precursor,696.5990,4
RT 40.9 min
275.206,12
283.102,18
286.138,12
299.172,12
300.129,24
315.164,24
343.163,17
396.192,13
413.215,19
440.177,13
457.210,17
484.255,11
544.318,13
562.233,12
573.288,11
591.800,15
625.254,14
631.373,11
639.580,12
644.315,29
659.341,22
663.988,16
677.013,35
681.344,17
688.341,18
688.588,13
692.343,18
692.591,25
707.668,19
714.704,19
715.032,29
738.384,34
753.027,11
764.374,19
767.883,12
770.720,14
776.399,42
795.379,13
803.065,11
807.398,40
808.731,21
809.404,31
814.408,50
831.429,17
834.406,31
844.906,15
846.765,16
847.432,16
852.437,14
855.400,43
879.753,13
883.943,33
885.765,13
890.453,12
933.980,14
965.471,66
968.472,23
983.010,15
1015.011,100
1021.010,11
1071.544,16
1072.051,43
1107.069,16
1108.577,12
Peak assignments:
mz,ion
275.206,y2 +KK
631.373,y5 +ENL
834.406,y14^2
883.943,y15^2 +V
965.471,y16^2 +Y
1015.011,y17^2 +V
677.013,y17^3
1071.544,y18^2 +I
714.704,y18^3
1107.069,y19^2 +A
738.384,y19^3
776.399,y20^3 +N
814.408,y21^3 +N
890.453,y23^3 +DL
343.163,b4
457.210,b5 +N
879.753,b24^3
767.883,y13-H2O^2
983.010,y17-CH4SO^2
440.177,b5-NH3
625.254,b7-NH3
315.164,a4
692.343,precursor-NH3^4
286.138,int. GDL
299.172,int. NAI
300.129,int. NNA
413.215,int. LNNA
692.591,precursor-NH3^4+i
715.032,y18^3+i
Top candidate: GGDLNNAIVYVDKEISESTM[+15.9949]ENLKK, 99%
Modifications: oxidation on M20 | Elemental formula: C118H195N31O44S | Error: -0.9 ppm | Cleavages seen: 12 of 24 | Neutral mass: 2782.367 Da | Order not shown by the fragments: D3-L4, D12-M20, E21-L23

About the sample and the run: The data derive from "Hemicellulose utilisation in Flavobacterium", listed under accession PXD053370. Species sampled: Flavobacterium sp. F52. Conditions of this sample: strain: DSM2064 (UW101); material: whole cells; medium: minimal A medium with xyloglucan. The protein sample was treated with trypsin for digestion. The instrument used was Orbitrap Fusion.